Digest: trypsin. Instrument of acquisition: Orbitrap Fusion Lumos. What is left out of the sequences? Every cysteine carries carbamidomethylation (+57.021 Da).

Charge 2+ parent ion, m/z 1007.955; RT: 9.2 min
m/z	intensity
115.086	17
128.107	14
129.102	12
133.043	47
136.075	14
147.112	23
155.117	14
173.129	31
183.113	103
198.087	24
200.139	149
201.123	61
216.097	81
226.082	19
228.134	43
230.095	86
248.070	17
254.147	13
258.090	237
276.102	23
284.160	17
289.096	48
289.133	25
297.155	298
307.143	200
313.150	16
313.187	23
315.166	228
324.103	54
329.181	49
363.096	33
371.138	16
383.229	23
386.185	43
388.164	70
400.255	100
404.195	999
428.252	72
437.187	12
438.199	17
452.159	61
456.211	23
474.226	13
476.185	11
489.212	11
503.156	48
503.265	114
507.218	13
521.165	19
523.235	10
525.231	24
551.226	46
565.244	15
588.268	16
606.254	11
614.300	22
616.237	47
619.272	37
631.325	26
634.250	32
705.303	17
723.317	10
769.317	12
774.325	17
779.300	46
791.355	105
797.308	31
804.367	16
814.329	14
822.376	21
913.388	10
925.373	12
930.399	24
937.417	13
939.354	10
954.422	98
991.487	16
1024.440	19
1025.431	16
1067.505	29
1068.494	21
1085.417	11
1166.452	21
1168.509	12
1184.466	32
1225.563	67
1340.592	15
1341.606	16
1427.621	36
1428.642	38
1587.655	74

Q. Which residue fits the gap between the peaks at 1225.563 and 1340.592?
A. Peak-to-peak difference 115.029; matches aspartate (D), residue mass 115.027.

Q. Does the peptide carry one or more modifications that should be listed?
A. Negative.

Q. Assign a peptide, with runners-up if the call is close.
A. VTNICSDGTLYCQVPCK (high, 99%)

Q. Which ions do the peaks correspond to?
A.
y3: 404.195
b3-H2O: 297.155
int. PC: 258.090
b3: 315.166
y2: 307.143
int. NI-CO: 200.139
y4: 503.265
y6: 791.355
b2-H2O: 183.113
a4: 400.255
y7: 954.422
int. PC-CO: 230.095
int. TN: 216.097
y13: 1587.655
b4: 428.252
int. NIC: 388.164
y10: 1225.563
b2: 201.123
int. YCQ: 452.159
int. YC: 324.103
int. TNI: 329.181
int. CQ: 289.096
immonium C(cam): 133.043
int. YCQV: 551.226
int. NI: 228.134
y3-H2O: 386.185
y12: 1427.621
int. CSD: 363.096
a2: 173.129
y8: 1067.505
y5: 631.325
y2-H2O: 289.133
int. TN-H2O: 198.087
b9-H2O: 930.399
y1: 147.112
y5-NH3: 614.300
int. CS: 248.070
y12-H2O 2+: 705.303
y6-NH3: 774.325
y11 isotope: 1341.606
int. LYCQ: 565.244
y11: 1340.592
immonium Y: 136.075
y1-H2O: 129.102
int. LYC: 437.187
int. TNIC: 489.212

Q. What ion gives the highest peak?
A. m/z 404.195 is labelled y3, which refers to the last 3 residues (PCK), charge 1+.

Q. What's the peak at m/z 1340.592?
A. m/z 1340.592 represents y11, namely the last 11 residues (DGTLYCQVPCK), charge 1+.

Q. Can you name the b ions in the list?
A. b2, b3 and b4.

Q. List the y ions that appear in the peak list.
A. y1, y2, y3, y4, y5, y6, y7, y8, y10, y11, y12 and y13.